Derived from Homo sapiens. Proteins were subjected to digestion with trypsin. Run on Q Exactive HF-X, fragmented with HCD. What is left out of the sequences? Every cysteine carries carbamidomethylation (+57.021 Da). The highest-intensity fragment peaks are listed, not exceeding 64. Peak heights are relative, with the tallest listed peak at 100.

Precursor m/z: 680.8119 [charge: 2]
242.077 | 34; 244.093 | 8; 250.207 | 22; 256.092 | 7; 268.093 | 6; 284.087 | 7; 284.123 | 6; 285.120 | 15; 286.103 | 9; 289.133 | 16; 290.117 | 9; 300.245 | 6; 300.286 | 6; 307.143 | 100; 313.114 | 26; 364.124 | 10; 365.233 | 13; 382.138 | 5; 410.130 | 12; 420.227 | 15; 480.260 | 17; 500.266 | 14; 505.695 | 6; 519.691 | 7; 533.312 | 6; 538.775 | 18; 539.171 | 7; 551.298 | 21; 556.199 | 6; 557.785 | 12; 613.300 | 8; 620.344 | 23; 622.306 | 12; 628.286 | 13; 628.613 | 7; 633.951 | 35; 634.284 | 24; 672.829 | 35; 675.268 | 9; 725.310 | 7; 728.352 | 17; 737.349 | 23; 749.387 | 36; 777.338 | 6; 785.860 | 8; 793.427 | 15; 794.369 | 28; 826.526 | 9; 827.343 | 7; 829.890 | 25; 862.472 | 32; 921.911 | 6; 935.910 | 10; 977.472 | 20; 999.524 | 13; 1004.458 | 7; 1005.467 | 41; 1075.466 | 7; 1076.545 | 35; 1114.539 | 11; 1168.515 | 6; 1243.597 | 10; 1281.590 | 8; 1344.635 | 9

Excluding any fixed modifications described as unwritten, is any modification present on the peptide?
Yes: phosphorylation on S4 and a SILAC label on K12.

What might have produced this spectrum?
SVVS(ph)DLEADDVK(+4) (99%)

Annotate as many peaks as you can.
- y2+, 250.207
- y3+, 365.233
- y4+, 480.260
- y10-H3PO4++, 538.775
- y5+, 551.298
- y11-H2O++, 628.286
- y7+, 793.427
- y9-H3PO4+, 977.472
- y9+, 1075.466
- y10-H3PO4+, 1076.545